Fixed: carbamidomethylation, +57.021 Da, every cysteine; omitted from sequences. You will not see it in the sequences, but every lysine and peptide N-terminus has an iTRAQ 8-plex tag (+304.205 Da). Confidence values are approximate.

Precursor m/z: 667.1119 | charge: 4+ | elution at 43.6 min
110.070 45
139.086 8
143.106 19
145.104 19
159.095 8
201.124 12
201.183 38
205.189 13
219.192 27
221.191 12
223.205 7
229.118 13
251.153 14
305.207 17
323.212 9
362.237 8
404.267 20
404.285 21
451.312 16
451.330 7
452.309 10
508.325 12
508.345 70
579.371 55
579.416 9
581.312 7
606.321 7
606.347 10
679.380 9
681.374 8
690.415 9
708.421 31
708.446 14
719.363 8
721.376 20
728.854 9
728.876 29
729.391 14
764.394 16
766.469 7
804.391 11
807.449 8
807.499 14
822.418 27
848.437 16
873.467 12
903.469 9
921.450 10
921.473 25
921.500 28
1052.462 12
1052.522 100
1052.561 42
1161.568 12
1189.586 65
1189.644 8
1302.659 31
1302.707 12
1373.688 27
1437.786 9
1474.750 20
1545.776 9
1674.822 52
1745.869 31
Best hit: VSDDTVMHLATAEALVEAGK
Confidence: 99%
Alternative assignments: none found
Modified residues: only the fixed ones; Calculated mass: 2664.4254 Da; Mass error: -2.6 ppm; Explained intensity: 61%; Species: Felis catus; Observed mass: 2664.418 Da
Fragment assignments:
H immonium: 110.070
int. TV: 201.124
int. VE: 229.118
b1: 404.285
y1: 451.312
y2: 508.345
y3: 579.371
b3: 606.347
y4-H2O: 690.415
y4: 708.421
b4: 721.376
b11-H2O^2: 728.876
b12-H2O^2: 764.394
b5-H2O: 804.391
y13^2: 807.449
y5: 807.499
b5: 822.418
b6-H2O: 903.469
b6: 921.473
b7: 1052.522
b8: 1189.586
b9: 1302.659
b10: 1373.688
b11: 1474.750
b12: 1545.776
b13: 1674.822
b14: 1745.869

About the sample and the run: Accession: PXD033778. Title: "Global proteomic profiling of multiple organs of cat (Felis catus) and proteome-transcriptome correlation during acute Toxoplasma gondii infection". Species of origin: Felis catus. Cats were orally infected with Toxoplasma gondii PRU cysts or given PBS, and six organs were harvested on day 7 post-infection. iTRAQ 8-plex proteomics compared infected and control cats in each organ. Recorded for this sample: time: 7 days post-infection. The protein sample was treated with trypsin for digestion. Measured on TripleTOF 5600.